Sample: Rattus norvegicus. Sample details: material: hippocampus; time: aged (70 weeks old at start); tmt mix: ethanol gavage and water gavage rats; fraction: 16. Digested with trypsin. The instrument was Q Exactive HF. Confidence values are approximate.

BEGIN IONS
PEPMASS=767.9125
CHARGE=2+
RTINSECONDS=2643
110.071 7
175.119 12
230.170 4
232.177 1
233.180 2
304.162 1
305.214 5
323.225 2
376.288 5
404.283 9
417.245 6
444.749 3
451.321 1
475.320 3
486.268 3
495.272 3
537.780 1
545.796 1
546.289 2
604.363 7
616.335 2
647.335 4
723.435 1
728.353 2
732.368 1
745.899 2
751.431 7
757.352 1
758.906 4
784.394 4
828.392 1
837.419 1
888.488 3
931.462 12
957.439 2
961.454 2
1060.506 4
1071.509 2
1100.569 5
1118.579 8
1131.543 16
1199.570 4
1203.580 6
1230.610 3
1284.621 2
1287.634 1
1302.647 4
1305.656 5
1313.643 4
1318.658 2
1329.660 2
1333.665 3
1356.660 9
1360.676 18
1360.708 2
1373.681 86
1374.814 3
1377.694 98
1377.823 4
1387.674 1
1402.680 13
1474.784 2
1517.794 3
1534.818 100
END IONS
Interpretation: [+304.2071]-VAEFHTELER
Confidence in the match: 0.99
Chemical formula: C62[13C]7H108N16[15N]2O21
Calculated mass: 1533.8112 Da
Matched intensity: 44%
Bond coverage: 9 of 9
Source protein: 26S proteasome non-ATPase regulatory subunit 8 (Psmd8, F1LMQ3)
Taxon: Rattus norvegicus
Residues the ladder does not order: none
Fragment ions:
ion	m/z
immonium H	110.071
y1	175.119
y2	304.162
intact tag	305.214
a1	376.288
b1	404.283
y3	417.245
b5^2	444.749
b2	475.320
b6-18^2	486.268
b6^2	495.272
y4	546.289
b3	604.363
b8^2	616.335
y5	647.335
a4	723.435
b4	751.431
prec-18^2	758.906
y6	784.394
b5	888.488
y7	931.462
y8	1060.506
b7-18	1100.569
b7	1118.579
y9	1131.543
b9	1360.708
prec	1534.818